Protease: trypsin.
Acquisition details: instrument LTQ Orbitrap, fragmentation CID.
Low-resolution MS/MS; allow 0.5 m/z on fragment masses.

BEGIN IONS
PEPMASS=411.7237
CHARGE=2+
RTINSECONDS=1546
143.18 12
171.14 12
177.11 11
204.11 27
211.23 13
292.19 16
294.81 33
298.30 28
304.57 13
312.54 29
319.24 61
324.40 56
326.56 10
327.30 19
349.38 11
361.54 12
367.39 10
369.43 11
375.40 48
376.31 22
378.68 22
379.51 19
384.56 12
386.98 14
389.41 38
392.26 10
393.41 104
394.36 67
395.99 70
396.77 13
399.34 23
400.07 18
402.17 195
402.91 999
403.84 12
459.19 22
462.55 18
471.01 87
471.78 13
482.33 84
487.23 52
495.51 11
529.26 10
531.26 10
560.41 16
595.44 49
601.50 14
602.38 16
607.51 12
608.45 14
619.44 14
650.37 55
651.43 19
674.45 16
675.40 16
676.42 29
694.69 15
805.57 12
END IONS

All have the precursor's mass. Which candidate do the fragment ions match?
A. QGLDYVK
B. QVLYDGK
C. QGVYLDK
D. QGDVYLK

Option B. b and y ions matched in the spectrum: 3 for A, 8 for B, 4 for C and 4 for D.

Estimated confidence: 90%
Ion assignments:
204.11  y2+
298.30  y5++
319.24  y3+
324.40  b3-NH3+
402.91  parent-H2O++
482.33  y4+
595.44  y5+